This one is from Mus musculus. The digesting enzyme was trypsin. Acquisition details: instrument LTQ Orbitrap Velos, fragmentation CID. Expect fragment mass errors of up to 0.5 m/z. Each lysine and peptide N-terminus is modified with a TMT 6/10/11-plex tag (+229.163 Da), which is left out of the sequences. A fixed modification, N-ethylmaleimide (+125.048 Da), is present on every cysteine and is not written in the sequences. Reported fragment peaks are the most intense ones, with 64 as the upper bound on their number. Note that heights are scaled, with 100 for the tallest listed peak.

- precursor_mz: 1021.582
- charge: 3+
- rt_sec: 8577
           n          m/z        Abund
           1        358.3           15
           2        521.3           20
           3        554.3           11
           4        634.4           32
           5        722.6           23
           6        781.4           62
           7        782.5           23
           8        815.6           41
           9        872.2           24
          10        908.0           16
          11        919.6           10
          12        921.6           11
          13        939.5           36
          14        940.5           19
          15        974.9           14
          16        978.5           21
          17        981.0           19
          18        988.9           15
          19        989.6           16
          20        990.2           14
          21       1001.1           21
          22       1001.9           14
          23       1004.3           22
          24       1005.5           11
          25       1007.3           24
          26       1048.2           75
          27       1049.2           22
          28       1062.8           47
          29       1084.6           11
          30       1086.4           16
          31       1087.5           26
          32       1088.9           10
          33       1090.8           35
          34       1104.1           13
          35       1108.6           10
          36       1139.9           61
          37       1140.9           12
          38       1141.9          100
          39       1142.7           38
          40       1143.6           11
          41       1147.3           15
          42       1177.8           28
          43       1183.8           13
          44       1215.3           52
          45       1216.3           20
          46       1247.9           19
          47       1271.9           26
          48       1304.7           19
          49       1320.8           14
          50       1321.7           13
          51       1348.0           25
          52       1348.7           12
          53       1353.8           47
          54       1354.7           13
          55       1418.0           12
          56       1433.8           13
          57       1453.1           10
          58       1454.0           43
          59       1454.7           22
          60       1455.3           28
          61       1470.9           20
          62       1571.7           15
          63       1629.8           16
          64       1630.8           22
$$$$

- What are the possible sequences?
  QYLFPETLVIGEKFPMAAISPPR
Estimated confidence: firm, 99%

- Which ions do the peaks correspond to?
  y19++ 1141.9
b4+ 781.4
y20++ 1215.3
b14++ 1062.8
y13++ 815.6
y9+ 939.5
b3+ 634.4
y21++ 1271.9
b20++ 1348.0
y14++ 872.2
b6+ 1007.3
y11++ 722.6
b4+ iso1 782.5
y16++ 978.5
b2+ 521.3
y9+ iso1 940.5
b19++ 1304.7
b18++ 1247.9
y13+ 1629.8
y10+ 1086.4
b13++ 988.9
b1+ 358.3
b9+ 1320.8
b9+ iso1 1321.7
b10+ 1433.8
y15++ or y9-H2O+ 921.6
b7+ 1108.6

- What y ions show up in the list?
  y9, y10, y11, y13, y14, y16, y19, y20 and y21.

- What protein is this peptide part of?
  Alpha-1,6-mannosyl-glycoprotein 2-beta-N-acetylglucosaminyltransferase (Mgat2, Q921V5), residues 399 to 421.

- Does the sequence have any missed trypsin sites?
  1, after K13.

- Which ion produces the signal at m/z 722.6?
  At m/z 722.6 the ion is y11++, which denotes the last 11 residues (KFPMAAISPPR), charge 2+.